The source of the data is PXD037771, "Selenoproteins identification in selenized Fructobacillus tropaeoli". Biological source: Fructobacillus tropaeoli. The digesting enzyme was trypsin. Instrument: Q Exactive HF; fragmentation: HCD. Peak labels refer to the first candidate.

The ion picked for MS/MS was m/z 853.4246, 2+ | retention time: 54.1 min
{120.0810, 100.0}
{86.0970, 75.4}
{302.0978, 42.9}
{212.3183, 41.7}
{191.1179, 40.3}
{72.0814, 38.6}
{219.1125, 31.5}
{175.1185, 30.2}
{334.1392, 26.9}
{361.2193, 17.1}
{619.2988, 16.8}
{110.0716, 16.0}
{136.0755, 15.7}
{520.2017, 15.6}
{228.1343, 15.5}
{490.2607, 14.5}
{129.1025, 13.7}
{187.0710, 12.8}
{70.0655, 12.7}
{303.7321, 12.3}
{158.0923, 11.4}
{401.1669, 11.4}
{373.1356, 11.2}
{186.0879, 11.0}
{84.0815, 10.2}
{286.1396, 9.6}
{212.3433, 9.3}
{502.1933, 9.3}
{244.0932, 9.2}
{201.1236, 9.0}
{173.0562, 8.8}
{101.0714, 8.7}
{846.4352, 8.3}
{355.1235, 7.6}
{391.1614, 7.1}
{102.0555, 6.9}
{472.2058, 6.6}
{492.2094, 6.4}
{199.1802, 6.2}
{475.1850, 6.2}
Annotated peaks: 175.1185 -> y1 +R, 361.2193 -> y3 +SV, 490.2607 -> y4 +E, 619.2988 -> y5 +E, 846.4352 -> y7 +NI, 219.1125 -> b2 +FA, 334.1392 -> b3 +D, 391.1614 -> b4 +G, 520.2017 -> b5 +E, 158.0923 -> y1-NH3, 502.1933 -> b5-H2O, 191.1179 -> a2, 492.2094 -> a5, 173.0562 -> internal DG, 187.0710 -> internal AD, 228.1343 -> internal VQ, 244.0932 -> internal ADG, 286.1396 -> internal GEV, 302.0978 -> internal DGE, 373.1356 -> internal ADGE, 401.1669 -> internal DGEV, 72.0814 -> imm. V, 86.0970 -> imm. L/I, 101.0714 -> imm. Q, 102.0555 -> imm. E, 120.0810 -> imm. F
Likeliest peptide: FADGEVQINIEESVR
How sure: near certain, 99%
Lower-ranked matches: none close
Modifications: none
Monoisotopic mass: 1704.8319 Da
Precursor error: +1.6 ppm
Intensity explained: 77%
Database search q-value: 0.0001
Protein: Ribose-phosphate pyrophosphokinase (prsA, A0A3F3HGJ3)
Observed mass: 1704.835 Da
Order not shown by the fragments: F1-A2, V6-I8, N9-I10, S13-V14